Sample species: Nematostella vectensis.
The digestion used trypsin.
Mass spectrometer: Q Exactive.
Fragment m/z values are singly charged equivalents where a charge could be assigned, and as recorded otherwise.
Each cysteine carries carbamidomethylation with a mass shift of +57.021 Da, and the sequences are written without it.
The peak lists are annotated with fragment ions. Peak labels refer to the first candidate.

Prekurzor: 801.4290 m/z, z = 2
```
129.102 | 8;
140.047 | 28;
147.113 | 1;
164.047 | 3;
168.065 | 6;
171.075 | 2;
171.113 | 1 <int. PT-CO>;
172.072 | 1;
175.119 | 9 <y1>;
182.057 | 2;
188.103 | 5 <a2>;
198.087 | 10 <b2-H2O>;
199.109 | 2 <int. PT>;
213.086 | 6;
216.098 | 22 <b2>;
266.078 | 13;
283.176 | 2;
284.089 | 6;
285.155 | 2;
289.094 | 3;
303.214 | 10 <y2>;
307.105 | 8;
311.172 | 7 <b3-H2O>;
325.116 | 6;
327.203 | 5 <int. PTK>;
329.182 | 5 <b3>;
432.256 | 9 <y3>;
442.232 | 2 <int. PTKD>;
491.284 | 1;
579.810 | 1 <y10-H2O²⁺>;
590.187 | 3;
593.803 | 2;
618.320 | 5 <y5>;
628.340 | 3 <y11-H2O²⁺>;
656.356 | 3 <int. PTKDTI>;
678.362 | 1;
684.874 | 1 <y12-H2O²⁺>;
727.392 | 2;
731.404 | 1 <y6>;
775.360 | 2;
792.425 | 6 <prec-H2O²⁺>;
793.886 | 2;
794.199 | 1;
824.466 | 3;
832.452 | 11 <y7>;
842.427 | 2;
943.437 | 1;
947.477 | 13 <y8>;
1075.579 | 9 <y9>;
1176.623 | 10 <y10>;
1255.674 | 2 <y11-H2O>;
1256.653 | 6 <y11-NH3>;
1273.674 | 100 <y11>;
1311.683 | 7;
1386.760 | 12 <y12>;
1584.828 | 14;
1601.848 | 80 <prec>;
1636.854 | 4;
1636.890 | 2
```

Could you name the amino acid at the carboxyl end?
Arginine (R)

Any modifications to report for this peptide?
No.

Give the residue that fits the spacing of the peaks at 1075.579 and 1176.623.
The step is 101.044; threonine (T) has residue mass 101.048 and matches it.

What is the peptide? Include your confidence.
NTLPTKDTIADEKR, probability 0.99

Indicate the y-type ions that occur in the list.
y1, y2, y3, y5, y6, y7, y8, y9, y10, y11 and y12.

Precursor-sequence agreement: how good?
The calculated m/z comes out at 801.4283, for an error of +0.9 ppm.

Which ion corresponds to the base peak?
The ion observed at m/z 1273.674 is y11. It represents the last 11 residues (PTKDTIADEKR), charge 1+.

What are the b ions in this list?
b2 and b3.